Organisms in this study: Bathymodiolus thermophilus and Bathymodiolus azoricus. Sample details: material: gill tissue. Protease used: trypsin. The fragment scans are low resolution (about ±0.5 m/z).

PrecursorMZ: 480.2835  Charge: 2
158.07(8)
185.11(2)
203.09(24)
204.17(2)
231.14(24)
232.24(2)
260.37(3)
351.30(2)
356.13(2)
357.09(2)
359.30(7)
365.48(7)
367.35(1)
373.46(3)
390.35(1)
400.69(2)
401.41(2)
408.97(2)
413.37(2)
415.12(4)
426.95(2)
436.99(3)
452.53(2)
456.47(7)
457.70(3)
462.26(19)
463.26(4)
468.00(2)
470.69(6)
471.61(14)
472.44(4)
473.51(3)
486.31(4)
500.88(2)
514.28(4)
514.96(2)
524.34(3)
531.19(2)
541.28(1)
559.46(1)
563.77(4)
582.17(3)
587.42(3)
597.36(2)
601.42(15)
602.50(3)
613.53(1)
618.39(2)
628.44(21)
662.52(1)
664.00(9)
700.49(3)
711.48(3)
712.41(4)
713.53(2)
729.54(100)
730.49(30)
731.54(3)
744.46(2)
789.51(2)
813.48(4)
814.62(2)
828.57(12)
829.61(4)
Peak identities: a2 (203.09) | b2 (231.14) | y2 (260.37) | b3 (359.30) | y3 (373.46) | prec-H2O++ (471.61) | y4 (486.31) | b5 (587.42) | y5 (601.42) | y5 iso1 (602.50) | b6 (700.49) | y6-H2O (711.48) | y6 (729.54) | y6 iso1 (730.49) | b7 (813.48) | b7 iso1 (814.62) | y7 (828.57) | y7 iso1 (829.61)
Best hit: MVQDLILK
Estimated confidence: 0.99
Lower-ranked matches: none found
Modified residues: none | Calculated mass: 958.5521 Da | Error: +0.3 ppm | Share of listed intensity explained: 61% | Cleavages seen: 7 of 7 | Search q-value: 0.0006 | Observed mass: 958.552 Da